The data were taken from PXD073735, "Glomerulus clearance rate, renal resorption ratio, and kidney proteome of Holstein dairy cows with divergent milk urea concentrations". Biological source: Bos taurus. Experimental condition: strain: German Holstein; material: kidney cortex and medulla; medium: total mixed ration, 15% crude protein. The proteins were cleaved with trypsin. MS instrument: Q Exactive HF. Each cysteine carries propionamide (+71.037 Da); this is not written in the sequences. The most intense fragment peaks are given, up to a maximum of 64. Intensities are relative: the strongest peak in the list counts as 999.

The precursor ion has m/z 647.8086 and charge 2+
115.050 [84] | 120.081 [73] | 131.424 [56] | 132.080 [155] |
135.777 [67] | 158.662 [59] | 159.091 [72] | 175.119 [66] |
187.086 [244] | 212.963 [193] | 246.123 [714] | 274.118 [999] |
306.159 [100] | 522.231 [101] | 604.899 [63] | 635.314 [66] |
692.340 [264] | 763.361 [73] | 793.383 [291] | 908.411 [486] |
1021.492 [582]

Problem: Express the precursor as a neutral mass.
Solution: Neutral mass = 2 × (m/z − 1.00728) = 1293.603 Da.

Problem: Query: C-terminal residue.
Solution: Arginine, R.

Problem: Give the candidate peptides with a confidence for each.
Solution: SWIDTGLSEMR (very high)

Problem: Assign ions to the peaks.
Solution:
mz,ion
175.119,y1 +R
306.159,y2 +M
522.231,y4 +SE
635.314,y5 +L
692.340,y6 +G
793.383,y7 +T
908.411,y8 +D
1021.492,y9 +I
274.118,b2 +SW
246.123,a2
159.091,Imm-W

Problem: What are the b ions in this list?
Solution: b2.